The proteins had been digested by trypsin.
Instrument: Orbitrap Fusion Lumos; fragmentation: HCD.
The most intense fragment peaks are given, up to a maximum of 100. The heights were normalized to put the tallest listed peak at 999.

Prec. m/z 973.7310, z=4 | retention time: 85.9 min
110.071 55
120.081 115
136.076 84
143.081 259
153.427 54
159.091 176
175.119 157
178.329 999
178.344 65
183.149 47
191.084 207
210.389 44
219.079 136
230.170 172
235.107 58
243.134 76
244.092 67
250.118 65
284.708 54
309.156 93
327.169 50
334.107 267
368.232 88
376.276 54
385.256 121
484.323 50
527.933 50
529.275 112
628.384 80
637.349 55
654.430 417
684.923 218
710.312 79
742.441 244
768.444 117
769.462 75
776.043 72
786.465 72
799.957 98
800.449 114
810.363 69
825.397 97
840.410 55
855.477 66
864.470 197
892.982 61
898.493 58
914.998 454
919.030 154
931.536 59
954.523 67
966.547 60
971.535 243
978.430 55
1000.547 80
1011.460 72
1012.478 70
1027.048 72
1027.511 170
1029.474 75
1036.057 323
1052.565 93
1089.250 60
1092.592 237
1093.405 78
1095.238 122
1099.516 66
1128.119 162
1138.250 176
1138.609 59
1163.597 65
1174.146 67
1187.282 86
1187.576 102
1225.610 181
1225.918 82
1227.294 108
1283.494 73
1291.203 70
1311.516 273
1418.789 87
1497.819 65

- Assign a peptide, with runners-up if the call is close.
  SMDFEEAERSEPTQALELTEDDIK[TMT6plex]EDGIVPLR
P(correct): 0.99

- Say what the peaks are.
  120.081 (F immonium); 175.119 (y1); 191.084 (a2); 219.079 (b2); 230.170 (whole tag); 243.134 (internal LE); 309.156 (internal PTQ-18); 327.169 (internal PTQ); 334.107 (b3); 368.232 (y3-17); 385.256 (y3); 484.323 (y4); 628.384 (y9^2); 654.430 (y6); 684.923 (y10^2); 742.441 (y11^2); 769.462 (y7); 799.957 (y12^2); 855.477 (y13-18^2); 864.470 (y13^2); 898.493 (y8); 914.998 (y14^2); 971.535 (y15^2); 1027.048 (y16-18^2); 1036.057 (y16^2); 1092.592 (y17^2); 1128.119 (y18^2); 1291.203 (y21^2); 1311.516 (b11)